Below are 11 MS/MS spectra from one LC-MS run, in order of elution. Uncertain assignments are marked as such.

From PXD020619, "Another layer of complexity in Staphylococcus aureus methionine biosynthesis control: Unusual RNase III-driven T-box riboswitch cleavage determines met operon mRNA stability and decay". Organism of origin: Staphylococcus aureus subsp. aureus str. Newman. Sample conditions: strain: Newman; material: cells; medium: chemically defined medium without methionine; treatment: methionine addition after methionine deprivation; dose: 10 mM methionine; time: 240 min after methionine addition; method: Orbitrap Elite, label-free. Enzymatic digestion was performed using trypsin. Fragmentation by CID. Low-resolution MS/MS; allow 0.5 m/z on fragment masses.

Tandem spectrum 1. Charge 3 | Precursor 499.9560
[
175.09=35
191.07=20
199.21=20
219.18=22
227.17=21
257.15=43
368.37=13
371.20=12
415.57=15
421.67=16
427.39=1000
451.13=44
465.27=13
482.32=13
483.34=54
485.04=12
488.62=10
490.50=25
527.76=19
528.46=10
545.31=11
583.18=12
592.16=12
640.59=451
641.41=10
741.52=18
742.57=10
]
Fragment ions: 175.09 (y1) | 640.59 (y10++) | 427.39 (y10+++) | 451.13 (y11+++) | 219.18 (b2)
Candidate: FAPQKK[+57.0215]PVQIER
ID confidence: 40%
Next best: FAPQK[+57.0215]KPVQIER (35%)

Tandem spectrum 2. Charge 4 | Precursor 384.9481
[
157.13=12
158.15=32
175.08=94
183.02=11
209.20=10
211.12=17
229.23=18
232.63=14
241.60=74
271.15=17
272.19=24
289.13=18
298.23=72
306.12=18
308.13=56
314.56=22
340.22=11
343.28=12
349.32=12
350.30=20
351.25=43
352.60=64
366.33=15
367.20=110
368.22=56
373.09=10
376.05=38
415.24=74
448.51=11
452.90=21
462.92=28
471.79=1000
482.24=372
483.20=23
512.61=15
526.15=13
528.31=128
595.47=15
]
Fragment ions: 367.20 (y3) | 482.24 (y4) | 298.23 (y5++) | 415.24 (b7++) | 471.79 (b8++) | 528.31 (b9++) | 175.08 (y3-H2O++)
Candidate: SKHFAEELLN[+0.9840]GYK
ID confidence: 85%
Next best: n/a

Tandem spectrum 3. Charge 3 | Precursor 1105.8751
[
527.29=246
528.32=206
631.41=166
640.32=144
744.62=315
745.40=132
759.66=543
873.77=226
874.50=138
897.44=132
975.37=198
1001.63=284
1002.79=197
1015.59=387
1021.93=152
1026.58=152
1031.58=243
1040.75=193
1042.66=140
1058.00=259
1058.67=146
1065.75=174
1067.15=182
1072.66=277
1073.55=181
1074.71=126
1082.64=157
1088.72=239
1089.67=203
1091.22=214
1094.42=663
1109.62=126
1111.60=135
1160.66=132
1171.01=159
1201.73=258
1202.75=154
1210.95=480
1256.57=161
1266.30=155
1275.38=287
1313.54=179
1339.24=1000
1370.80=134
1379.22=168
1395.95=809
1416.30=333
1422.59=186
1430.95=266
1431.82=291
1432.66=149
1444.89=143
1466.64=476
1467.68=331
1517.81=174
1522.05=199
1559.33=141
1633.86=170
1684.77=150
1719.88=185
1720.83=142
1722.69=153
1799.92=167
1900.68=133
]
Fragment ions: 631.41 (y5) | 744.62 (y6) | 1001.63 (y8) | 1072.66 (y9) | 1201.73 (y10) | 1517.81 (y13) | 759.66 (y13++) | 1719.88 (y15) | 1430.95 (y26++) | 1466.64 (y27++) | 527.29 (b5) | 640.32 (b6) | 897.44 (b8) | 1026.58 (b9) | 1002.79 (y8 13C) | 1073.55 (y9 13C) | 1202.75 (y10 13C) | 1720.83 (y15 13C)
Candidate: [+57.0215]-AQQAAIKEEASANNLSDTSQEAQEIQEAKR
ID confidence: 70%
Next best: n/a

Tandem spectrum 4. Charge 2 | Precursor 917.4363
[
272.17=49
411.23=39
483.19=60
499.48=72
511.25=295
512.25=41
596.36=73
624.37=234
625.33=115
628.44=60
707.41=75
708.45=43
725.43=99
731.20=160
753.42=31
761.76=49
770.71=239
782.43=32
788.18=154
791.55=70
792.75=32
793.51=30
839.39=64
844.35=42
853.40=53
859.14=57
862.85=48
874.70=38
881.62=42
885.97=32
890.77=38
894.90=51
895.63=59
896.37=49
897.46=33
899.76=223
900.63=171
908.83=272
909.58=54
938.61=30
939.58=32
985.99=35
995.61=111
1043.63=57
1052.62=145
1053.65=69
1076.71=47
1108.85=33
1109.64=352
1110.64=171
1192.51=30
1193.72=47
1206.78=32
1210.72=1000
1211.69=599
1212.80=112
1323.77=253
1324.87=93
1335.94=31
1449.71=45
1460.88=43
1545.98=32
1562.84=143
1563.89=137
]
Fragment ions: 272.17 (y2) | 499.48 (y4) | 628.44 (y5) | 791.55 (y6) | 938.61 (y7) | 995.61 (y8) | 1052.62 (y9) | 1109.64 (y10) | 1210.72 (y11) | 1323.77 (y12) | 1460.88 (y13) | 731.20 (y13++) | 788.18 (y14++) | 511.25 (b4) | 624.37 (b5) | 725.43 (b6) | 782.43 (b7) | 839.39 (b8) | 896.37 (b9) | 1043.63 (b10) | 1206.78 (b11) | 1449.71 (b13) | 1562.84 (b14) | 1193.72 (y11-NH3) | 707.41 (b6-H2O) | 596.36 (a5) | 908.83 (parent-H2O++) | 512.25 (b4 13C) | 625.33 (b5 13C) | 897.46 (b9 13C) | 1053.65 (y9 13C) | 1110.64 (y10 13C) | 1211.69 (y11 13C) | 1324.87 (y12 13C) | 1563.89 (b14 13C)
Candidate: [+57.0215]-AMNHITGGGFYENIPR
ID confidence: 65%
Next best: n/a

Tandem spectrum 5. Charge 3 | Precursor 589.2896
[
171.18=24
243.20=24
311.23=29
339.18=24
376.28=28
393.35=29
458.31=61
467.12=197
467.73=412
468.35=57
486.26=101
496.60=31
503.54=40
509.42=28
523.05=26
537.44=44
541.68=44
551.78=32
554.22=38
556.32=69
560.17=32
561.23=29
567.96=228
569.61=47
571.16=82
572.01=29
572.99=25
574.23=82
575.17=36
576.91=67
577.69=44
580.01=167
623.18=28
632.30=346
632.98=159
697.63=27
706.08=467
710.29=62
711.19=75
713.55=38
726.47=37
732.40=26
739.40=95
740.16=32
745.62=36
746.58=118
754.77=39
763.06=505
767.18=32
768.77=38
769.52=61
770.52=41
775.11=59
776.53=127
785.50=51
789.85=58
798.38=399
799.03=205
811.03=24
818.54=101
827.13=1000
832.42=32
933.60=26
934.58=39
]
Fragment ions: 785.50 (y6) | 567.96 (y9++) | 706.08 (y11++) | 763.06 (y12++) | 798.38 (y13++) | 827.13 (y14++) | 171.18 (b2) | 467.12 (y3-NH3) | 339.18 (b4-NH3) | 486.26 (y8++ or b5-NH3) | 632.30 (b6 or y10++)
Candidate: LGANFEYSVSTLHD[+57.0215]R
ID confidence: 35%
Next best: LGANFEYSVSTLH[+57.0215]DR (35%)

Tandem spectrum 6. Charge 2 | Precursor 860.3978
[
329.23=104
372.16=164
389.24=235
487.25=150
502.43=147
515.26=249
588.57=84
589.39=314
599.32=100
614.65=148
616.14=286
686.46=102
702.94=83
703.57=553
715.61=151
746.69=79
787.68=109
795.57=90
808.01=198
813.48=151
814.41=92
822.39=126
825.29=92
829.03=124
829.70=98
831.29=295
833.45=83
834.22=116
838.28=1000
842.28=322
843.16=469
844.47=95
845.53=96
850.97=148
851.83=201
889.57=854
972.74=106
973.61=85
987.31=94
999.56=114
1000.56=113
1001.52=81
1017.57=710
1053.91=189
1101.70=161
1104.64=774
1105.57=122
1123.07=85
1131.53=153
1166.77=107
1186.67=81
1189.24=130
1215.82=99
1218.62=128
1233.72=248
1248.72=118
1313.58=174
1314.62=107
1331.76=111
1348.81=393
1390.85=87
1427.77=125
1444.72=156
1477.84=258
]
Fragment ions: 389.24 (y3) | 502.43 (y4) | 589.39 (y5) | 703.57 (y6) | 889.57 (y7) | 1017.57 (y8) | 1104.64 (y9) | 1233.72 (y10) | 1348.81 (y11) | 1477.84 (y12) | 372.16 (b3) | 487.25 (b4) | 616.14 (b5) | 831.29 (b7) | 1131.53 (b9) | 1218.62 (b10) | 1444.72 (b12) | 599.32 (b5-NH3) | 813.48 (b7-H2O) | 1313.58 (b11-H2O) | 1427.77 (b12-NH3) | 686.46 (y6-NH3 or b6-NH3) | 999.56 (b8-H2O or y8-H2O) | 1331.76 (b11 or y11-NH3) | 1105.57 (y9 13C)
Candidate: [+57.0215]-ANEDESQWNSLLEK
ID confidence: 65%
Next best: n/a

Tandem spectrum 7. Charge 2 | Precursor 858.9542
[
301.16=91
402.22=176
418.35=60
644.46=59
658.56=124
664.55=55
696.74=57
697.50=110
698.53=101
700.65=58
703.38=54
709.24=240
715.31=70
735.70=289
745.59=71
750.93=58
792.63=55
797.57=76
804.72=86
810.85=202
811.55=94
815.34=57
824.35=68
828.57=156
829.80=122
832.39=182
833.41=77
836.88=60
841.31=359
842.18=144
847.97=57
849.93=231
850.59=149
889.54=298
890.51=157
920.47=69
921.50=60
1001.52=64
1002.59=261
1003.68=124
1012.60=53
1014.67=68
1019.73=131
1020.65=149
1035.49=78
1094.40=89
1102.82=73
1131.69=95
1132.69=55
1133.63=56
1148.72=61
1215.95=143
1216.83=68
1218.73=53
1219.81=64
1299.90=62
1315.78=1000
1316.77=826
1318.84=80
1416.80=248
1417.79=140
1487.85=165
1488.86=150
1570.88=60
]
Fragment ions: 418.35 (y4) | 644.46 (y6) | 745.59 (y7) | 832.39 (y8) | 889.54 (y9) | 1002.59 (y10) | 1131.69 (y11) | 1218.73 (y12) | 1315.78 (y13) | 658.56 (y13++) | 1416.80 (y14) | 709.24 (y14++) | 1487.85 (y15) | 301.16 (b3) | 402.22 (b4) | 715.31 (b7) | 828.57 (b8) | 1299.90 (b13) | 1570.88 (b16) | 849.93 (parent-H2O++) | 833.41 (y8 13C) | 890.51 (y9 13C) | 1003.68 (y10 13C) | 1132.69 (y11 13C) | 1316.77 (y13 13C) | 1417.79 (y14 13C) | 1488.86 (y15 13C)
Candidate: [+57.0215]-TAATPSEIGSTLIEAAK
ID confidence: 65%
Next best: n/a

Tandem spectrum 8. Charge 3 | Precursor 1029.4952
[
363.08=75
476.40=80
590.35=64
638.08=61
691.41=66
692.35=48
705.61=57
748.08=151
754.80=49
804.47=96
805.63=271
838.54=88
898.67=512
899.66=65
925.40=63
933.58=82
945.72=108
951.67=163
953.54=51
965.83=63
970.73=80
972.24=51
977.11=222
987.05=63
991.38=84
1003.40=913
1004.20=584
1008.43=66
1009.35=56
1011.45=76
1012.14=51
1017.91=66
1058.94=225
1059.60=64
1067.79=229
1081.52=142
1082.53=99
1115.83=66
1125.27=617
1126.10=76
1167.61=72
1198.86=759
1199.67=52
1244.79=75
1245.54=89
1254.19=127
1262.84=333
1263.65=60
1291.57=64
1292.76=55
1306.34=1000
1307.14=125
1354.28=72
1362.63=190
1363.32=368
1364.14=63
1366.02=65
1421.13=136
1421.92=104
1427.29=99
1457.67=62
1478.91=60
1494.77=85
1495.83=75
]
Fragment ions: 590.35 (y5) | 804.47 (y7) | 933.58 (y8) | 638.08 (y11++) | 1494.77 (y13) | 748.08 (y13++) | 805.63 (y14++) | 898.67 (y16++) | 1003.40 (y18++) | 1067.79 (y19++) | 1125.27 (y20++) | 1198.86 (y21++) | 1262.84 (y22++) | 1306.34 (y23++) | 1362.63 (y24++) | 951.67 (y25+++) | 363.08 (b3) | 476.40 (b4) | 691.41 (b6) | 838.54 (b7) | 953.54 (b8) | 1081.52 (b9) | 1291.57 (b11) | 1012.14 (b18-H2O++) | 925.40 (a8) | 1058.94 (y19-H2O++ or y19-NH3++) | 1082.53 (b9 13C) | 1292.76 (b11 13C) | 1495.83 (y13 13C)
Candidate: AYQISQFDQPIGEN[+0.9840]GYIDIEVDGETKR
ID confidence: 90%
Next best: n/a

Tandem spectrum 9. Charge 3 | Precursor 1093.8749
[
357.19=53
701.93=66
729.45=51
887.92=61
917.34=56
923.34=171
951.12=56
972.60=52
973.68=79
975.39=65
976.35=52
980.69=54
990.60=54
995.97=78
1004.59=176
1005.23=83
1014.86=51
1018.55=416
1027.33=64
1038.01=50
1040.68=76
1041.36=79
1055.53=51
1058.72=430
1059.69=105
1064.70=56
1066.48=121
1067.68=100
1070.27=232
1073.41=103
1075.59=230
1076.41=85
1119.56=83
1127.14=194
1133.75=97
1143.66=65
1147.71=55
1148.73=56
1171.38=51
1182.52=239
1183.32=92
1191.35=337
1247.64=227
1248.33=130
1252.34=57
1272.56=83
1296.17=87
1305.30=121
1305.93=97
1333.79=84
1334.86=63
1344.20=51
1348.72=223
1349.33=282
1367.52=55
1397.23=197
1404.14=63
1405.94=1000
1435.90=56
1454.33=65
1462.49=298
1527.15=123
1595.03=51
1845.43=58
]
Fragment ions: 990.60 (y8) | 1119.56 (y9) | 701.93 (y12++) | 923.34 (y16++) | 1004.59 (y17++) | 1070.27 (y18++) | 1127.14 (y19++) | 1191.35 (y20++) | 1247.64 (y21++) | 1305.30 (y22++) | 1348.72 (y23++) | 1405.94 (y24++) | 1462.49 (y25++) | 975.39 (y25+++) | 1527.15 (y26++) | 1018.55 (y26+++) | 1027.33 (b9) | 1272.56 (b11) | 972.60 (y8-H2O) | 1296.17 (y22-H2O++) | 1182.52 (y20-NH3++ or y20-H2O++)
Candidate: LNEINSDIQNMYAENQGLLETDK[+57.0215]TIIDK
ID confidence: 35%
Next best: LNEINSDIQNMYAENQGLLETD[+57.0215]KTIIDK (15%); LNEINSDIQNMYAENQGLLETDKTIID[+57.0215]K (15%)

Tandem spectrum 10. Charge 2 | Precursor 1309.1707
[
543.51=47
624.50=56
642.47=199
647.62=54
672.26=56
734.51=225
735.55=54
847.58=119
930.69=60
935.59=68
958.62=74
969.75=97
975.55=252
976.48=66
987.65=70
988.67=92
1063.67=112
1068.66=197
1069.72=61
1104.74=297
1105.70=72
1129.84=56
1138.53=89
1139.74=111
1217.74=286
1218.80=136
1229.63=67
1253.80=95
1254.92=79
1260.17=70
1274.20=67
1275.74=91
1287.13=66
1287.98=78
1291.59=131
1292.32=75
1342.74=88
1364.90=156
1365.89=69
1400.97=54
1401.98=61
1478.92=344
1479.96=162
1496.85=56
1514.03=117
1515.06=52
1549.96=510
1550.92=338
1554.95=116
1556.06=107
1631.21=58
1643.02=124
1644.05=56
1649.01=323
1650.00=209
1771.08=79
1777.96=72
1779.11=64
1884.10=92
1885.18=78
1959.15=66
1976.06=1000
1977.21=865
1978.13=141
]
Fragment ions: 647.62 (y5) | 734.51 (y6) | 847.58 (y7) | 975.55 (y8) | 1104.74 (y9) | 1217.74 (y10) | 1364.90 (y11) | 1478.92 (y12) | 1549.96 (y13) | 1649.01 (y14) | 1777.96 (y15) | 1976.06 (y17) | 988.67 (y17++) | 1138.53 (y20++) | 642.47 (b6) | 969.75 (b9) | 1068.66 (b10) | 1139.74 (b11) | 1253.80 (b12) | 1400.97 (b13) | 1514.03 (b14) | 1643.02 (b15) | 1771.08 (b16) | 1884.10 (b17) | 958.62 (y8-NH3) | 1959.15 (y17-NH3) | 624.50 (b6-H2O) | 1496.85 (b14-NH3) | 735.55 (y6 13C) | 976.48 (y8 13C) | 1069.72 (b10 13C) | 1105.70 (y9 13C) | 1218.80 (y10 13C) | 1254.92 (b12 13C) | 1365.89 (y11 13C) | 1479.96 (y12 13C) | 1515.06 (b14 13C) | 1550.92 (y13 13C) | 1644.05 (b15 13C) | 1650.00 (y14 13C) | 1779.11 (y15 13C) | 1885.18 (b17 13C) | 1977.21 (y17 13C)
Candidate: VKN[+0.9840]GLEPTEVANFLEQLSTEIER
ID confidence: 85%
Next best: n/a

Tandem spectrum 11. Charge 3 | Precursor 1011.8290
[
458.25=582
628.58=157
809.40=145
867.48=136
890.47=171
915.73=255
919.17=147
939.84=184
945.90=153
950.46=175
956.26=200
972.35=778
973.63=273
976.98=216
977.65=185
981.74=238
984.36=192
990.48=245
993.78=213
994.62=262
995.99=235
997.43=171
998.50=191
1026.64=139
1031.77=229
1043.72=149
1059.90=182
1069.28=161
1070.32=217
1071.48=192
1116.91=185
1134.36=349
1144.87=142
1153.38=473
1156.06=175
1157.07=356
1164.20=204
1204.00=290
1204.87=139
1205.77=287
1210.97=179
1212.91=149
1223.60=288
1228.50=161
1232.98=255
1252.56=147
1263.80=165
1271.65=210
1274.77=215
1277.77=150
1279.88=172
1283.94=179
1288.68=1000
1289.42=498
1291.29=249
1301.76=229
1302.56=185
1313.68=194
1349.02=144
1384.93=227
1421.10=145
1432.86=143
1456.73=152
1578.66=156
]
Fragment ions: 458.25 (y4) | 628.58 (y6) | 915.73 (y8) | 1043.72 (y10) | 1384.93 (y13) | 1274.77 (y24++) | 1578.66 (b15) | 939.84 (b18++) | 995.99 (b19++) | 1031.77 (b20++) | 1153.38 (b22++) | 1204.00 (b23++) | 1288.68 (b25++) | 1026.64 (y10-NH3) | 1279.88 (b25-H2O++) | 1157.07 (y11 or y22-H2O++)
Candidate: NAQN[+0.9840]GMSTSLSEEDIAEVIAGWTGIPLTK
ID confidence: 65%
Next best: N[+0.9840]AQNGMSTSLSEEDIAEVIAGWTGIPLTK (15%); NAQ[+0.9840]NGMSTSLSEEDIAEVIAGWTGIPLTK (5%)